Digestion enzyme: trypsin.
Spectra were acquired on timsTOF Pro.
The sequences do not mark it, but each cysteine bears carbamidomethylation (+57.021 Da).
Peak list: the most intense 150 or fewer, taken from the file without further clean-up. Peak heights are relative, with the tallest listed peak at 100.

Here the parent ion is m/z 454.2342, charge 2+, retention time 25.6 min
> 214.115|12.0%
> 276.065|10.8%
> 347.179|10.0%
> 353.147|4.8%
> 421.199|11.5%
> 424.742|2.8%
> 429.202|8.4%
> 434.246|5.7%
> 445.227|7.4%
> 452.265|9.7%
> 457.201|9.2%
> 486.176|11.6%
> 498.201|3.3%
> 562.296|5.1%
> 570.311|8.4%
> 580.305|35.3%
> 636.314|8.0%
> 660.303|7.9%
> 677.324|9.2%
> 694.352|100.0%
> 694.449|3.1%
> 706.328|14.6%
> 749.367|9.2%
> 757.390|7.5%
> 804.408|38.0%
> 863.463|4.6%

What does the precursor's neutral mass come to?
906.454 Da, i.e. (m/z − 1.00728) × 2.

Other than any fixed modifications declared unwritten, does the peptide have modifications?
No reportable modification.

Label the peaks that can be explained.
[(214.12, "b2"), (434.25, "y3-NH3"), (445.23, "prec-H2O²⁺"), (457.20, "b4"), (562.30, "y4-H2O"), (580.31, "y4"), (677.32, "y5-NH3"), (694.35, "y5")]

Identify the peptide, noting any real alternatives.
NVNEYLR (confidence 95%)

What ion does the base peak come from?
That's y5 at m/z 694.352, in other words the last 5 residues (NEYLR), charge 1+.